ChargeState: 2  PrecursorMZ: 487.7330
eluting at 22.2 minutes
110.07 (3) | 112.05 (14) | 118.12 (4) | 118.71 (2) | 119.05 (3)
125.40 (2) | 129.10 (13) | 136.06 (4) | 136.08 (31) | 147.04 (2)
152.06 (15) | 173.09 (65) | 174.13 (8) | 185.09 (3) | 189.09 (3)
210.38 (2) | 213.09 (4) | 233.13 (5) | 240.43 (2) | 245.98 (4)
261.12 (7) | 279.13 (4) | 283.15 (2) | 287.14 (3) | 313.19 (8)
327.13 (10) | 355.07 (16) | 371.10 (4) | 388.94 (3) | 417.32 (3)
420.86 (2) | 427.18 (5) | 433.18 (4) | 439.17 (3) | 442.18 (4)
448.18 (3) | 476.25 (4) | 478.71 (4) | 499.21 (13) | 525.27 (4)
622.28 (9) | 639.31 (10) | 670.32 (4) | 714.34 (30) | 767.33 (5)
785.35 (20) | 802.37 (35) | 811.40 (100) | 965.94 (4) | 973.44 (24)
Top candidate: YPSKPDNPG
Est. probability: 98%
Molecular formula: C43H63N11O15
Monoisotopic mass: 973.4505 Da
Precursor error: +1.0 ppm
Source protein: Pro-neuropeptide Y (NPY, P01303)
Residues: 29-37
Labelled peaks:
110.07 (3) <unknown> | 112.05 (14) <unknown> | 118.12 (4) <unknown> | 118.71 (2) <unknown> | 119.05 (3) <unknown>
125.40 (2) <unknown> | 129.10 (13) <unknown> | 136.06 (4) <unknown> | 136.08 (31) <immonium Y> | 147.04 (2) <unknown>
152.06 (15) <unknown> | 173.09 (65) <y2> | 174.13 (8) <unknown> | 185.09 (3) <internal PS> | 189.09 (3) <unknown>
210.38 (2) <unknown> | 213.09 (4) <internal PD> | 233.13 (5) <a2> | 240.43 (2) <unknown> | 245.98 (4) <unknown>
261.12 (7) <b2> | 279.13 (4) <unknown> | 283.15 (2) <unknown> | 287.14 (3) <y3> | 313.19 (8) <internal PSK>
327.13 (10) <internal PDN> | 355.07 (16) <unknown> | 371.10 (4) <unknown> | 388.94 (3) <unknown> | 417.32 (3) <unknown>
420.86 (2) <unknown> | 427.18 (5) <unknown> | 433.18 (4) <unknown> | 439.17 (3) <unknown> | 442.18 (4) <unknown>
448.18 (3) <unknown> | 476.25 (4) <b4> | 478.71 (4) <unknown> | 499.21 (13) <y5> | 525.27 (4) <internal PSKPD>
622.28 (9) <unknown> | 639.31 (10) <internal PSKPDN> | 670.32 (4) <b6-H2O> | 714.34 (30) <y7> | 767.33 (5) <unknown>
785.35 (20) <b7-NH3> | 802.37 (35) <b7> | 811.40 (100) <y8> | 965.94 (4) <unknown> | 973.44 (24) <unknown>

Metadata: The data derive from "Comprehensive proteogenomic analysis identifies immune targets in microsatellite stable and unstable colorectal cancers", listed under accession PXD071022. The sample was sourced from Homo sapiens. Conditions of this sample: material: primary tumor tissue (rectum); clinical group: rectum adenocarcinoma; extract: HLA class I peptides (W6/32 immunoprecipitation). Protease digestion: not performed. The peptides were measured on Orbitrap Ascend.